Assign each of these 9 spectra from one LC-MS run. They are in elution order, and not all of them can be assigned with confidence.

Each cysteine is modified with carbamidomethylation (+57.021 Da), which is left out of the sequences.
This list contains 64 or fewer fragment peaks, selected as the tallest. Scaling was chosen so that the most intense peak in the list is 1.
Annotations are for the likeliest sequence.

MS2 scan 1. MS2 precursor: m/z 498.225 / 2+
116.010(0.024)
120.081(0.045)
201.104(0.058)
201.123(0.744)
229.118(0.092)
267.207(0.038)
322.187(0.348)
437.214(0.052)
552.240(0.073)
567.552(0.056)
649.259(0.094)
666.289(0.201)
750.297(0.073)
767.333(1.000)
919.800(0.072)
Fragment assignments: [(322.187, "y2"), (437.214, "y3"), (552.240, "y4"), (666.289, "y5"), (767.333, "y6"), (229.118, "b2"), (649.259, "y5-NH3"), (201.123, "a2"), (120.081, "imm F")]
Proposed sequence: DITNDDFR
Certainty: secure

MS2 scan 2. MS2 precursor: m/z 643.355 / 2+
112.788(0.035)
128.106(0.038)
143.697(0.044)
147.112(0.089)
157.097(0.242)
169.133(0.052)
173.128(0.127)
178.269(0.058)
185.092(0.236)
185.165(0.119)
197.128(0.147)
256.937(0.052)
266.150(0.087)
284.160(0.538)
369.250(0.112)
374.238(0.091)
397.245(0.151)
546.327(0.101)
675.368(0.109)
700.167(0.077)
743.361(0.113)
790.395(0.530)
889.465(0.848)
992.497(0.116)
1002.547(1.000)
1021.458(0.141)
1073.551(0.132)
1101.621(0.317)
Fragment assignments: [(147.112, "y1"), (374.238, "y3"), (546.327, "y5"), (675.368, "y6"), (790.395, "y7"), (889.465, "y8"), (1002.547, "y9"), (1101.621, "y10"), (185.092, "b2"), (284.160, "b3"), (397.245, "b4"), (266.150, "b3-H2O"), (157.097, "a2"), (369.250, "a4"), (169.133, "internal PV-CO"), (197.128, "internal PV")]
Proposed sequence: SPVIVDETANIK
Certainty: secure

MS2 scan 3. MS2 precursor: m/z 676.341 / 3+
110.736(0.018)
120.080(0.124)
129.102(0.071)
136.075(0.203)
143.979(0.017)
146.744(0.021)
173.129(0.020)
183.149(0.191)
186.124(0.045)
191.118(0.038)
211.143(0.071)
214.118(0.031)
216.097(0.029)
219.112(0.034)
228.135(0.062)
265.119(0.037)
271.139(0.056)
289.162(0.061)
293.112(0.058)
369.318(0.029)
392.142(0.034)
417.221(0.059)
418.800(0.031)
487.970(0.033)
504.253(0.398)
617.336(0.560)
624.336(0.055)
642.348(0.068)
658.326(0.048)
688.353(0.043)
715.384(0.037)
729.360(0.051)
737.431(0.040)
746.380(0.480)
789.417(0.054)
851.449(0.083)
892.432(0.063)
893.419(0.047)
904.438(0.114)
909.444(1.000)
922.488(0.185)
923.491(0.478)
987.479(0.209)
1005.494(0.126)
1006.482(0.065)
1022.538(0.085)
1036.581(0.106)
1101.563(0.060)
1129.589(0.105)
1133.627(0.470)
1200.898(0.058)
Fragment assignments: [(289.162, "y2"), (417.221, "y3"), (504.253, "y4"), (617.336, "y5"), (746.380, "y6"), (909.444, "y7"), (1022.538, "y8"), (642.348, "b6"), (789.417, "b7"), (904.438, "b8"), (1005.494, "b9"), (729.360, "y6-NH3"), (624.336, "b6-H2O"), (987.479, "b9-H2O"), (191.118, "internal AF-CO"), (216.097, "internal SQ"), (219.112, "internal AF"), (265.119, "internal YE-CO"), (293.112, "internal YE"), (120.080, "imm F"), (136.075, "imm Y")]
Proposed sequence: EKLEAAFDTIYELSQNR
Certainty: secure

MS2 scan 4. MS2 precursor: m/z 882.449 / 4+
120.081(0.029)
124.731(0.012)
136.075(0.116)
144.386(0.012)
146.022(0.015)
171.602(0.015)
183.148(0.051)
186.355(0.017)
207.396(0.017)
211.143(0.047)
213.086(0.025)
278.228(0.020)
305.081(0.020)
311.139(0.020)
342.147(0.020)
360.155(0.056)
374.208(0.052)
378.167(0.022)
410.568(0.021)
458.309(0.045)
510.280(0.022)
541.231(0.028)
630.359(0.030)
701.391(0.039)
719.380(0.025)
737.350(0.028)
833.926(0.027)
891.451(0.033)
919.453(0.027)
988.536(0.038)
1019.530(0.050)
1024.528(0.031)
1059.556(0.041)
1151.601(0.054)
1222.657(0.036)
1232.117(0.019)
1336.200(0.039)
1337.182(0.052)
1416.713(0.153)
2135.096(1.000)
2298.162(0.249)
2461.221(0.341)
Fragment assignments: [(458.309, "y4"), (630.359, "y6"), (701.391, "y7"), (988.536, "y10"), (1151.601, "y11"), (1222.657, "y12"), (1416.713, "y14"), (833.926, "y16++"), (1019.530, "y20++"), (2135.096, "y21"), (2298.162, "y22"), (2461.221, "y23"), (1336.200, "y25++"), (378.167, "b3"), (541.231, "b4"), (1059.556, "y21-NH3++"), (213.086, "b2-H2O"), (360.155, "b3-H2O"), (737.350, "b6-H2O"), (183.148, "internal PI-CO"), (211.143, "internal PI"), (311.139, "internal FY"), (374.208, "internal PIY"), (120.081, "imm F"), (136.075, "imm Y")]
Proposed sequence: ETFYITTPIYYPSGNLHIGHAYSTVAGDVIAR
Certainty: probable

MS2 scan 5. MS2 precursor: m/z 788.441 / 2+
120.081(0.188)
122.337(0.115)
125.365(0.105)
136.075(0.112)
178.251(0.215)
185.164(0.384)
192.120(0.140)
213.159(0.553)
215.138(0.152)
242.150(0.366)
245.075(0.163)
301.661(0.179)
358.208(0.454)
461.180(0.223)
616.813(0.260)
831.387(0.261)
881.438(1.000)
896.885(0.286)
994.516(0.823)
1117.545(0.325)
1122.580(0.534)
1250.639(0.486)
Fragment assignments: [(881.438, "y7"), (994.516, "y8"), (1122.580, "y9"), (1250.639, "y10"), (213.159, "b2"), (616.813, "y10-H2O++"), (185.164, "a2"), (242.150, "internal LQ"), (136.075, "imm Y")]
Proposed sequence: VLLQQLDIDIYSR
Certainty: probable

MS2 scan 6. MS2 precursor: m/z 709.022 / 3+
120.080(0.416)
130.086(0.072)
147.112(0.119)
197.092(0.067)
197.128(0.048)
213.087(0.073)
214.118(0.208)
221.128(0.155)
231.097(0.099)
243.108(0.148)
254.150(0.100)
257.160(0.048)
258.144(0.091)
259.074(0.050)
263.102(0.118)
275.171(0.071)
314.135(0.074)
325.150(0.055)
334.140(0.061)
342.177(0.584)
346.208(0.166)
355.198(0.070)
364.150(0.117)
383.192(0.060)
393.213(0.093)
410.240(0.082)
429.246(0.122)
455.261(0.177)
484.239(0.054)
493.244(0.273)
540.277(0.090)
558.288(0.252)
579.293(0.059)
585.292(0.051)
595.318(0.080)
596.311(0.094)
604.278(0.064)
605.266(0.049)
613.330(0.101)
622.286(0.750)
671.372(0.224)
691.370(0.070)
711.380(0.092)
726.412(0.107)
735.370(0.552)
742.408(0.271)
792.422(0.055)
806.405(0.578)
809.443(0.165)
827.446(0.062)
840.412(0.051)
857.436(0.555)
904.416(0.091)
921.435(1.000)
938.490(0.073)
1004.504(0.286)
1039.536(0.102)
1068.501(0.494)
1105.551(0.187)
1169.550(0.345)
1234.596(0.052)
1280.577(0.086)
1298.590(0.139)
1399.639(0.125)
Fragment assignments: [(147.112, "y1"), (275.171, "y2"), (346.208, "y3"), (493.244, "y4"), (622.286, "y5"), (735.370, "y6"), (806.405, "y7"), (921.435, "y8"), (1068.501, "y9"), (1169.550, "y10"), (1298.590, "y11"), (1399.639, "y12"), (214.118, "b2"), (342.177, "b3"), (455.261, "b4"), (613.330, "b6"), (726.412, "b7"), (130.086, "y1-NH3"), (257.160, "y2-H2O"), (258.144, "y2-NH3"), (429.246, "y4-CH4SO"), (558.288, "y5-CH4SO"), (604.278, "y5-H2O"), (671.372, "y6-CH4SO"), (742.408, "y7-CH4SO"), (857.436, "y8-CH4SO"), (1004.504, "y9-CH4SO"), (1105.551, "y10-CH4SO"), (1234.596, "y11-CH4SO"), (1280.577, "y11-H2O"), (197.092, "b2-NH3"), (325.150, "b3-NH3"), (595.318, "b6-H2O"), (809.443, "b8-H2O"), (938.490, "b9-H2O"), (1039.536, "b10-H2O"), (213.087, "internal TE-H2O"), (231.097, "internal TE"), (243.108, "internal NQ"), (263.102, "internal FD"), (334.140, "internal FDA"), (364.150, "internal TFD"), (120.080, "imm F")]
Proposed sequence: VNQIGTLTETFDAIEM[+15.9949]AQK
Certainty: secure

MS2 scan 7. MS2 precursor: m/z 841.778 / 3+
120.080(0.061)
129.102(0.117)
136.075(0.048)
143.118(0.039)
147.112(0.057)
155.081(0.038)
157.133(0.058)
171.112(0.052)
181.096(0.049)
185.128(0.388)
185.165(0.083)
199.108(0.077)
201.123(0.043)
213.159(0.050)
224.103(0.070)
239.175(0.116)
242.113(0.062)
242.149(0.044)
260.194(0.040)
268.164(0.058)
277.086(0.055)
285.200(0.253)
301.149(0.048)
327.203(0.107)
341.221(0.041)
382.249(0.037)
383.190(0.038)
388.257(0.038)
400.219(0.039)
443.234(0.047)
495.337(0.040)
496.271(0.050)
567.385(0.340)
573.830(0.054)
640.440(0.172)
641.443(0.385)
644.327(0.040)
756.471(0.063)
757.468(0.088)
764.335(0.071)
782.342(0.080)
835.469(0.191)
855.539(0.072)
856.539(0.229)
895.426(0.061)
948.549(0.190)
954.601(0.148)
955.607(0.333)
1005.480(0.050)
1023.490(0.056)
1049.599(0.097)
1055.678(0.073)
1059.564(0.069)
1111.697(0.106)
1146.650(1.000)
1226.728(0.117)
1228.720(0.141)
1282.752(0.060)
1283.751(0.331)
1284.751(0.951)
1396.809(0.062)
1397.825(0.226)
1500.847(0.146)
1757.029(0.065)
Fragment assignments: [(147.112, "y1"), (260.194, "y2"), (388.257, "y4"), (835.469, "y8"), (948.549, "y9"), (1049.599, "y10"), (1146.650, "y11"), (573.830, "y11++"), (1500.847, "y15"), (277.086, "b2"), (782.342, "b7"), (895.426, "b8"), (1023.490, "b9"), (129.102, "y1-H2O"), (764.335, "b7-H2O"), (1005.480, "b9-H2O"), (224.103, "internal PSG-H2O"), (242.113, "internal PSG"), (242.149, "internal IGA"), (268.164, "internal GIP"), (120.080, "imm F"), (136.075, "imm Y")]
Proposed sequence: M[+15.9949]ETLFSGIQPSGIPTIGNYIGALK
Certainty: probable

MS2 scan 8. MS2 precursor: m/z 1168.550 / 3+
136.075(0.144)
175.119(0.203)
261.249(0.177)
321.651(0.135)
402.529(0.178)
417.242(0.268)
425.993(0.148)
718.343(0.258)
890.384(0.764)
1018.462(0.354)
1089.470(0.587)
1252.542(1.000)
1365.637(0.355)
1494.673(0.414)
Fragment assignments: [(175.119, "y1"), (417.242, "y3"), (718.343, "y6"), (890.384, "y8"), (1018.462, "y9"), (1089.470, "y10"), (1252.542, "y11"), (1365.637, "y12"), (1494.673, "y13"), (136.075, "imm Y")]
Proposed sequence: IAMNYNIVGTVQNVDDYVEIYAQGDDADIER
Certainty: probable

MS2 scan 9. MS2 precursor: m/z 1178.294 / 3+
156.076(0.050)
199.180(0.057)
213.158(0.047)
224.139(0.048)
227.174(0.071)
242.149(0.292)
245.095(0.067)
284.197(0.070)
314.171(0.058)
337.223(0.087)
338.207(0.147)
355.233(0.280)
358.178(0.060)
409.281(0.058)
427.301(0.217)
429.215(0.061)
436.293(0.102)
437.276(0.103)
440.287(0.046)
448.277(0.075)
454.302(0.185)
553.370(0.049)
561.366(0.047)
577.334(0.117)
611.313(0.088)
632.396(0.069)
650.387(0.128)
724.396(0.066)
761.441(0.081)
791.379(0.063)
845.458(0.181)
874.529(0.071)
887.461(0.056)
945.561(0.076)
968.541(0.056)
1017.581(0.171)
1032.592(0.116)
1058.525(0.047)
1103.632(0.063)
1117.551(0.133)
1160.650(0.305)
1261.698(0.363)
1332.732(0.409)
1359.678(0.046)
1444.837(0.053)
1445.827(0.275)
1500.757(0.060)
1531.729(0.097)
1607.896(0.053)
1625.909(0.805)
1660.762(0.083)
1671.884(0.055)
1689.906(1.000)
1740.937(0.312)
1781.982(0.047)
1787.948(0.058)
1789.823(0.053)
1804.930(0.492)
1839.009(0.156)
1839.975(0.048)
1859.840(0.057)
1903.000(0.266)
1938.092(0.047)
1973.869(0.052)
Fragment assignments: [(577.334, "y5"), (1017.581, "y9"), (1444.837, "y13")]
Proposed sequence: GM[+15.9949]QSSALAQAVM[+15.9949]AAAVNIDNLSVIKPVIMPVAYK
Certainty: uncertain
Apparently also in the isolation window: QIIVVDPM[+15.9949]LATGASAIEAITSLK (2+, m/z 1179.15): b2 242.149, b3 355.233, y4 448.277, b4 454.302, b5 553.370, y6 632.396, y7 761.441, y8 874.529, y9 945.561, y10 1032.592, y11 1103.632, y12 1160.650, y13 1261.698, y14 1332.732, y15 1445.827, y17 1689.906, y18 1804.930

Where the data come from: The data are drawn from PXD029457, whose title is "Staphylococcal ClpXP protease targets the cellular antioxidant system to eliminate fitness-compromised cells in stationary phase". The sample was prepared from Staphylococcus aureus. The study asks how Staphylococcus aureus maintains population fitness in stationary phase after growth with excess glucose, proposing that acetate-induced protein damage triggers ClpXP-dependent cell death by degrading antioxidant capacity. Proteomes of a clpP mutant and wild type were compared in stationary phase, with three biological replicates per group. 100 µg protein reduced (DTT), alkylated (iodoacetamide), trypsin digested, C18 cleaned; 500 ng on 50 cm PepMap C18 nanoLC, 155 min gradient; Orbitrap Fusion Lumos DDA, HCD, MS1 120k, MS2 30k. Peptides were produced with trypsin as the protease. The data come from Orbitrap Fusion Lumos.